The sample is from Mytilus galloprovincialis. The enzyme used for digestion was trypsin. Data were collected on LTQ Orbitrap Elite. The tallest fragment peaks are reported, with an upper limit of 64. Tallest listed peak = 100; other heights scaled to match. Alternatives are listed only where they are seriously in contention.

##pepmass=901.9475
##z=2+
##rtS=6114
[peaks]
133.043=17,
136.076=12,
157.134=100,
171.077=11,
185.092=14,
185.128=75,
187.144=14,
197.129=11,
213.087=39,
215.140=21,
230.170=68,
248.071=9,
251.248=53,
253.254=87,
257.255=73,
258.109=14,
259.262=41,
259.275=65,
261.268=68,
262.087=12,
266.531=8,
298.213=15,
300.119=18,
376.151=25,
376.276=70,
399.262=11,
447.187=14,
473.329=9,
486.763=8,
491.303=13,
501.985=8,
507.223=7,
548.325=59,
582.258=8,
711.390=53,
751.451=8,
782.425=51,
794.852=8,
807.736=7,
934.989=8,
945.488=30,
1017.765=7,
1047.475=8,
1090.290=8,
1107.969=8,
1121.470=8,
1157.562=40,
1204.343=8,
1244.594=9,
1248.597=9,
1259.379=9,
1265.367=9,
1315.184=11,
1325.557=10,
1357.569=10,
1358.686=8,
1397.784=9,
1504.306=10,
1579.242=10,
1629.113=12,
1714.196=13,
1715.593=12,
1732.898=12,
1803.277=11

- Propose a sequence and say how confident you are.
  - AILTC[Carbamidomethyl]SPDYAYGDK[TMT6plex]: 0.99

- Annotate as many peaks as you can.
  - 133.043: C(cam) immonium
- 136.076: Y immonium
- 157.134: a2
- 185.128: b2
- 230.170: tag ion
- 298.213: b3
- 300.119: int. SPD
- 376.151: int. PDY
- 376.276: y1
- 399.262: b4
- 447.187: int. PDYA
- 491.303: y2
- 548.325: y3
- 711.390: y4
- 782.425: y5
- 945.488: y6
- 1157.562: y8
- 1244.594: y9

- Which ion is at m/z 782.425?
  The annotation at m/z 782.425 is y5, which stands for the last 5 residues (AYGDK), charge 1+.

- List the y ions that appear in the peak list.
  y1, y2, y3, y4, y5, y6, y8 and y9.

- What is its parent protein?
  peptidylprolyl isomerase (MGAL_10B090571, A0A8B6EBJ6), residues 73 to 86.

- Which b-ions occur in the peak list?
  b2, b3 and b4.